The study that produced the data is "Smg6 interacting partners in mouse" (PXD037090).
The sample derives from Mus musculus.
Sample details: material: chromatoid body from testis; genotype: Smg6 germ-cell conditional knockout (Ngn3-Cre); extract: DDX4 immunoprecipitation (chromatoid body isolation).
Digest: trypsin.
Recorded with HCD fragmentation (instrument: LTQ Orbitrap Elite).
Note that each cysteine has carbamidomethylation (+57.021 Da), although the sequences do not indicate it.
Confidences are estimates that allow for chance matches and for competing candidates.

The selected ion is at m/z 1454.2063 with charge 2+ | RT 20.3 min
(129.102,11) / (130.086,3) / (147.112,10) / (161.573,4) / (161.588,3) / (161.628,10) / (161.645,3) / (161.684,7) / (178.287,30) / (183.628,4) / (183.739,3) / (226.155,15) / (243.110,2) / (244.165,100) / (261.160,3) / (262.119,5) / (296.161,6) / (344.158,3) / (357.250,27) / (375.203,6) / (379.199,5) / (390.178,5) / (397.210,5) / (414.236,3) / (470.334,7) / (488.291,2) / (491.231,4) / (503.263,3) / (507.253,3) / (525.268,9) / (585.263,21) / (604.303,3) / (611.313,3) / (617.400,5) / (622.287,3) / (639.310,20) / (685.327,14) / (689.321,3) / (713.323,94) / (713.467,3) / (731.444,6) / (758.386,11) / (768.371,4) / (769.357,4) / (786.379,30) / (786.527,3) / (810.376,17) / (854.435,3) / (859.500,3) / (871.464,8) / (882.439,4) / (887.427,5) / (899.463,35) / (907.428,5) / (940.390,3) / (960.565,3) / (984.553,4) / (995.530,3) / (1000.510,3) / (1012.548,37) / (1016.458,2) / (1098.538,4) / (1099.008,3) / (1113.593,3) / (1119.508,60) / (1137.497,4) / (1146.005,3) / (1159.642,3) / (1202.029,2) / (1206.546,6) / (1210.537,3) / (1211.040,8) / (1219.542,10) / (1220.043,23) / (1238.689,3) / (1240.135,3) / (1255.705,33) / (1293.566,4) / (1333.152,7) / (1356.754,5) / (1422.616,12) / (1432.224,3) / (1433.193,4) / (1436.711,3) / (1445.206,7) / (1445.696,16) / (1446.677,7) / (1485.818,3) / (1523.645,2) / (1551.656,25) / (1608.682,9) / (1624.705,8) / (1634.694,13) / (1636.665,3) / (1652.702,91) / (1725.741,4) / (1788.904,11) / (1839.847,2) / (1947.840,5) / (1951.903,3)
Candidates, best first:
- (ac)-AEGERQPPPDSSEETPPTTQNFIIPK, 99%
PTMs: acetylation on the N-terminus
Molecular formula: C126H195N33O46
Theoretical neutral mass: 2906.3934 Da
Bonds covered: 20 of 25
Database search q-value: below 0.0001
From protein: Serine/threonine-protein phosphatase 2A activator (Ptpa, P58389)
Residues: 2-27
Observed mass: 2906.398 Da
Order not shown by the fragments: A1-E2, G3-E4, P9-D10, P16-T18
Fragment annotation:
y1 147.112
y2 244.165
y3 357.250
y4 470.334
y5 617.400
y6 731.444
y7 859.500
y11 1255.705
y12 1356.754
y16 1788.904
y22(2+) 1240.135
y24(2+) 1333.152
b5 585.263
b6 713.323
b7 810.376
b8 907.428
b10 1119.508
b11 1206.546
b12 1293.566
b13 1422.616
b14 1551.656
b15 1652.702
b18 1947.840
b21(2+) 1146.005
b22(2+) 1219.542
y1-H2O 129.102
y1-NH3 130.086
y2-H2O 226.155
y11-NH3 1238.689
b15-H2O 1634.694
b21-NH3(2+) 1137.497
b22-H2O(2+) 1210.537
b22-NH3(2+) 1211.040
a6 685.327
a15 1624.705
precursor-H2O(2+) 1445.206
precursor-NH3(2+) 1445.696
internal QN 243.110
internal FI 261.160
internal NF 262.119
internal TPP 296.161
internal TQN 344.158
internal NFI 375.203
internal QNF 390.178
internal TPPT 397.210
internal QNFI 503.263
internal PPTTQ 525.268
internal PPTTQN 639.310
internal PTTQNF 689.321
b22(2+) 13C 1220.043